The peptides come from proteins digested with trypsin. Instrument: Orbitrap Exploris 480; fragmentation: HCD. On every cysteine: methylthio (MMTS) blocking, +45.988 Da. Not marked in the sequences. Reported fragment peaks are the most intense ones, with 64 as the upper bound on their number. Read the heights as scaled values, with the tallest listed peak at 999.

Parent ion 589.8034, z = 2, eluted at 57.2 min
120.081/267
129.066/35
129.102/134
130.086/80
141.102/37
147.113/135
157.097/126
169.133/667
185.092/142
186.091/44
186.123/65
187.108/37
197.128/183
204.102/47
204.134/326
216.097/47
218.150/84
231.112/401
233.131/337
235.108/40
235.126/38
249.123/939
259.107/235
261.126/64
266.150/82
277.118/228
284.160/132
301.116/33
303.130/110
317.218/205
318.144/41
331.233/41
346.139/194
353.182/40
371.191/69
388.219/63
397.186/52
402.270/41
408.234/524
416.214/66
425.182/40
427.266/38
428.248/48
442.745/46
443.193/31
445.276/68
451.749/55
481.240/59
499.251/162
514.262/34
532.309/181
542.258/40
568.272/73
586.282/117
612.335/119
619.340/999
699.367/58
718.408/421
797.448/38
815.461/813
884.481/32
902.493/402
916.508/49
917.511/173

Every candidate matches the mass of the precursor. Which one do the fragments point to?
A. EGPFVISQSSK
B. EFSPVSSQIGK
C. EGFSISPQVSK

Answer: B

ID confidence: secure
Fragment ions: F immonium = 120.08; y1-H2O+ = 129.10; y1-NH3+ = 130.09; y1+ = 147.11; int(SP-CO) = 157.10; int(PV-CO) = 169.13; int(SP) = 185.09; y2-H2O+ = 186.12; y2-NH3+ = 187.11; int(PV) = 197.13; y2+ = 204.13; int(SQ) = 216.10; int(FS) = 235.11; a2+ = 249.12; b2-H2O+ = 259.11; int(SPV-H2O) = 266.15; b2+ = 277.12; int(SPV) = 284.16; int(SSQ) = 303.13; y3+ = 317.22; b3-H2O+ = 346.14; int(SPVS) = 371.19; y8++ = 408.23; int(SSQI) = 416.21; y4-H2O+ = 427.27; y4-NH3+ = 428.25; y9-H2O++ = 442.75; b4-H2O+ = 443.19; y4+ = 445.28; y9++ = 451.75; int(PVSSQ) = 499.25; y5+ = 532.31; b5-H2O+ = 542.26; int(PVSSQI) = 612.34; y6+ = 619.34; y7+ = 718.41; y8-H2O+ = 797.45; y8+ = 815.46; y9-H2O+ = 884.48; y9+ = 902.49